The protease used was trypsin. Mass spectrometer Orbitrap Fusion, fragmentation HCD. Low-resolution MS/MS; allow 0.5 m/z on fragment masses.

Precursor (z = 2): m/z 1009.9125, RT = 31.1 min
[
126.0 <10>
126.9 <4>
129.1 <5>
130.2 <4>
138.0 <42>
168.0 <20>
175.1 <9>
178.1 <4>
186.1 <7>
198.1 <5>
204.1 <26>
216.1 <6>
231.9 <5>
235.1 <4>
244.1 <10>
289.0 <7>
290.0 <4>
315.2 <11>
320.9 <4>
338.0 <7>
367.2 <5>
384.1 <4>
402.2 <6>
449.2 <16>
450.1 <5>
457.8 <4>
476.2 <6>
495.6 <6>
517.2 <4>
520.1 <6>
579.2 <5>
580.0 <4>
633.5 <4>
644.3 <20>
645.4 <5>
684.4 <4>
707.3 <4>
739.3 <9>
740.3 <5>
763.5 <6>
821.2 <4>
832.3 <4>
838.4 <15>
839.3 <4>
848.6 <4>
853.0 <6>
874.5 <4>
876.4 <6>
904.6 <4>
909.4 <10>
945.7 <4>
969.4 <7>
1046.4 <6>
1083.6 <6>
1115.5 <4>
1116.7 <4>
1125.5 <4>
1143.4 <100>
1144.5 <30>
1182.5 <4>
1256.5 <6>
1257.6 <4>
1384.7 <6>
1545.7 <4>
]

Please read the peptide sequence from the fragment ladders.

Charge 2+ and m/z 1009.9125 put the neutral mass of the precursor at 2017.810 Da.

y ladder as read from the C-terminus, with water plus a proton (19.018) as the base:
y1 175.1: +156.1 = R
y ion 579.2: +404.1 = a gap, left open
y ion 739.3: +160.1 = C(+57.02)
y ion 838.4: +99.1 = V
y ion 909.4: +71.0 = A
y ion 1046.4: +137.0 = H
y ion 1143.4: +97.0 = P
y ion 1256.5: +113.1 = L/I
y ion 1384.7: +128.2 = K/Q
End of the y ladder to MH+: 634.1 = a gap, left open

b ions: N-terminus first, starting mass one proton (1.007):
b2 244.1: +243.1 = a gap consistent with D + K/Q, or E + N, or G + W, or R + S
b3 315.2: +71.1 = A
b ion 876.4: +561.2 = a gap, left open

b 315.2 plus y 1384.7 differs from the neutral mass plus two protons by 319.9 = a gap consistent with C(+57.02) + C(+57.02)

The steps fix [gap 243.1]A[gap 319.9](K/Q)LPHAVC[Carbamidomethyl][gap 404.1]R, where a mass stands for residues that they leave open. Any L could be I.

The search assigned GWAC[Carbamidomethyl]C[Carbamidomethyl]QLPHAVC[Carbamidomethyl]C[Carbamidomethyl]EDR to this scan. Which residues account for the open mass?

GW accounts for the 243.1 gap (calc. 243.101).
C[Carbamidomethyl]C[Carbamidomethyl] accounts for the 319.9 gap (calc. 320.061).
C[Carbamidomethyl]ED accounts for the 404.1 gap (calc. 404.100).
Its calculated mass is 2017.802 Da, and the precursor gives 2017.810.

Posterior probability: 0.99
Fragment annotation: y1+ 175.1, y4+ 579.2, y5+ 739.3, y6+ 838.4, y7+ 909.4, y8+ 1046.4, y9+ 1143.4, y10+ 1256.5, y11+ 1384.7, y13++ 853.0, b2+ 244.1, b3+ 315.2, b7+ 876.4, y3-NH3+ 402.2, y9-H2O+ 1125.5, a2+ 216.1, y5+ isotope 740.3, y6+ isotope 839.3, y9+ isotope 1144.5, y10+ isotope 1257.6